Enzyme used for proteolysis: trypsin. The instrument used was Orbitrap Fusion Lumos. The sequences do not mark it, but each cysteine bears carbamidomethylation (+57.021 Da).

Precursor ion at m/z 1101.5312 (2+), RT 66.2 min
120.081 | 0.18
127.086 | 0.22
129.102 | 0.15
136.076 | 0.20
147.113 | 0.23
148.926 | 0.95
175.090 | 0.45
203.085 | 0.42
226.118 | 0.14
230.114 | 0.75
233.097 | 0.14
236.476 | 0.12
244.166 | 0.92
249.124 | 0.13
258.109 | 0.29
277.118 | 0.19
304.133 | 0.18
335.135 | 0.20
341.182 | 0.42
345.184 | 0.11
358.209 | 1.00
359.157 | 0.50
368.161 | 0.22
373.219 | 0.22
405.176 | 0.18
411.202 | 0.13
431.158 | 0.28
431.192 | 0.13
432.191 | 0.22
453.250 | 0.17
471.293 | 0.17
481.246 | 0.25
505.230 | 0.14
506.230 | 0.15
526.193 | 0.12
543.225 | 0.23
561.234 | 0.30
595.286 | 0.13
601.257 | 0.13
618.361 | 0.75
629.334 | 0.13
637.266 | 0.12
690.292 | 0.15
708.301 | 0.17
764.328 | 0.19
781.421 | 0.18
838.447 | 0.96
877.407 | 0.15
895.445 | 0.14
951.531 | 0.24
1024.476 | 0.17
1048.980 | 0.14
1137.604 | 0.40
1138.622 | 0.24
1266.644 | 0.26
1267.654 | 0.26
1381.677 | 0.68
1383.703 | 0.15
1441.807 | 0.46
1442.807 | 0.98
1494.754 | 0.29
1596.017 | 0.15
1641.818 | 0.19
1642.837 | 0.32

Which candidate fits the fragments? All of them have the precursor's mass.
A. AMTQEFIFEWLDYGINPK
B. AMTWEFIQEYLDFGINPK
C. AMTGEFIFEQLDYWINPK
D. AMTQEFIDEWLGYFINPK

Option: D; peptide: AMTQEFIDEWLGYFINPK. b and y ions that find a matching peak: 12 for A, 6 for B, 7 for C and 18 for D.

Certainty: high, 99%
Peak annotations: 147.113 (y1), 244.166 (y2), 358.209 (y3), 471.293 (y4), 618.361 (y5), 781.421 (y6), 838.447 (y7), 951.531 (y8), 1137.604 (y9), 1266.644 (y10), 1381.677 (y11), 1494.754 (y12), 1641.818 (y13), 203.085 (b2), 304.133 (b3), 432.191 (b4), 561.234 (b5), 708.301 (b6), 129.102 (y1-H2O), 341.182 (y3-NH3), 543.225 (b5-H2O), 690.292 (b6-H2O), 175.090 (a2), 230.114 (int. TQ), 233.097 (int. MT), 249.124 (int. EF-CO), 258.109 (int. QE), 277.118 (int. EF), 359.157 (int. TQE), 368.161 (int. GYF), 405.176 (int. QEF), 431.158 (int. DEW), 481.246 (int. LGYF), 505.230 (int. EFID), 120.081 (imm. F), 136.076 (imm. Y), 1267.654 (y10 M+1)